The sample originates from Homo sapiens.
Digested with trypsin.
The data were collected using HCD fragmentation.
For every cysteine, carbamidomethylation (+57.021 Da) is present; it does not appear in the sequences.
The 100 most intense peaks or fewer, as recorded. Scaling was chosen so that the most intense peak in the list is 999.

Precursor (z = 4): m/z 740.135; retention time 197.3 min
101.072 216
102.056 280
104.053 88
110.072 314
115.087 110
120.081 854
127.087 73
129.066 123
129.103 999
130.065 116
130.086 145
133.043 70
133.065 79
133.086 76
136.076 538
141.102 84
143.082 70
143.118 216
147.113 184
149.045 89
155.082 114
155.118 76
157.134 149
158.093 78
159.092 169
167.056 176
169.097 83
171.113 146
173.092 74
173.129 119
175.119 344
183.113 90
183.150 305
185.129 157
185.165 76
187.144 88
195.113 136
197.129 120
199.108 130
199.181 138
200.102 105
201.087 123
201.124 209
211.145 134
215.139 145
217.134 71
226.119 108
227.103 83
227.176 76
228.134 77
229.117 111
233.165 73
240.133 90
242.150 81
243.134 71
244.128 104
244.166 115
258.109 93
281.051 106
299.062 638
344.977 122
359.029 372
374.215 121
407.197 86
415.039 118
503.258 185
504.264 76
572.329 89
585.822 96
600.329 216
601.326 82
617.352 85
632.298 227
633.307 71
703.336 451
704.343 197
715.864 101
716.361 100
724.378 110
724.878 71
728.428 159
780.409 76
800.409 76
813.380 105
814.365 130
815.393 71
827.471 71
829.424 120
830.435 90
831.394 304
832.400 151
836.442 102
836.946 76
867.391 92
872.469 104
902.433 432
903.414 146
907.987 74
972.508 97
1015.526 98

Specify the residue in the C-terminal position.
R, arginine.

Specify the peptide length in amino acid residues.
26 residues long.

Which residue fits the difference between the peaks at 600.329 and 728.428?
Peak-to-peak difference 128.099; matches lysine (K), residue mass 128.095.

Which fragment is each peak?
- y6, 703.336
- y8, 902.433
- y1, 175.119
- y7, 831.394
- imm(E), 102.056
- y5, 632.298
- b5, 600.329
- imm(Q), 101.072
- y6 isotope, 704.343
- y4, 503.258
- b6, 728.428
- y7 isotope, 832.400
- y7-NH3, 814.365
- y3, 374.215
- y7-H2O, 813.380
- b4^2+, 244.128
- b14^2+, 836.442
- b12^2+, 715.864
- b12^2+ isotope, 716.361
- y9, 1015.526
- b10^2+, 585.822
- imm(M), 104.053
- y7-H2O^2+, 407.197
- y1-NH3, 158.093
- y4 isotope, 504.264
- b14^2+ isotope, 836.946
- b2-NH3^2+, 127.087
- imm(C(cam)), 133.043

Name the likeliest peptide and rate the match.
RLCGLKVEVDMEKIAAEIAQAEEQAR
Chance of being right: 99%

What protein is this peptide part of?
SWI/SNF-related matrix-associated actin-dependent regulator of chromatin subfamily E member 1 (SMARCE1, Q969G3), residues 272 to 297.

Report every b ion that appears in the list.
b4, b5, b6, b10, b12 and b14.

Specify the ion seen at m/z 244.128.
Assignment for m/z 244.128: b4^2+, i.e. the first 4 residues (RLCG), charge 2+.

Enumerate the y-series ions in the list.
y1, y3, y4, y5, y6, y7, y8 and y9.